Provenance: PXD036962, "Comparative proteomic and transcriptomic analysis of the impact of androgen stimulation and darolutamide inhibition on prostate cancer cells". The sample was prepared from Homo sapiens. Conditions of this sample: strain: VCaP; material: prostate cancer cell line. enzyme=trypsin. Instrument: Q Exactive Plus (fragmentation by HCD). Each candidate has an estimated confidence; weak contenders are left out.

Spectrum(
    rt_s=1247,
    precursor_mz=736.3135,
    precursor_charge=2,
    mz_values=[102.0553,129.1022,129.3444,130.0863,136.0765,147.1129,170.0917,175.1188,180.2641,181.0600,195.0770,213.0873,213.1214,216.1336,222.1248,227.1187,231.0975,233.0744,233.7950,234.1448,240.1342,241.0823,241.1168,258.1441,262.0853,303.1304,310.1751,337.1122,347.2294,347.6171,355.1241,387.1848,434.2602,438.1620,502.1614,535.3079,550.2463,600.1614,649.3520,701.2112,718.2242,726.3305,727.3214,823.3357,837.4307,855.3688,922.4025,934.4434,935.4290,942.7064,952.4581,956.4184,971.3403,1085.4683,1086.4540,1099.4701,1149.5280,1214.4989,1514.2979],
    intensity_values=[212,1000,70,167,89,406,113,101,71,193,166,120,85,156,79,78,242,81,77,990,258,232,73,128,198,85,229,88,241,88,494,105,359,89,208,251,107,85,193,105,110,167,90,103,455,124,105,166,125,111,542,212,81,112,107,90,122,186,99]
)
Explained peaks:
y1-H2O: 129.1022
y2: 234.1448
y9: 952.4581
b3-H2O: 355.1241
y8: 837.4307
y1: 147.1129
y4: 434.2602
y5: 535.3079
a2: 231.0975
y3: 347.2294
b2-H2O: 241.0823
a1: 102.0553
b4-H2O: 502.1614
int NM[Oxidation]: 262.0853
y6: 649.3520
y1-NH3: 130.0863
y9-H2O: 934.4434
y2-H2O: 216.1336
y9-NH3: 935.4290
y10++: 550.2463
int TSN: 303.1304
Leading candidate: EENM[Oxidation]DTSNTSISK 0.99
Modifications: oxidation on M4 | Chemical formula: C56H94N16O28S | Intensity explained: 61% | Cleavages seen: 9 of 12 | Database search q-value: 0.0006 | Protein's organism: Homo sapiens | Residues whose order the peaks leave open: E1-N3, T6-S7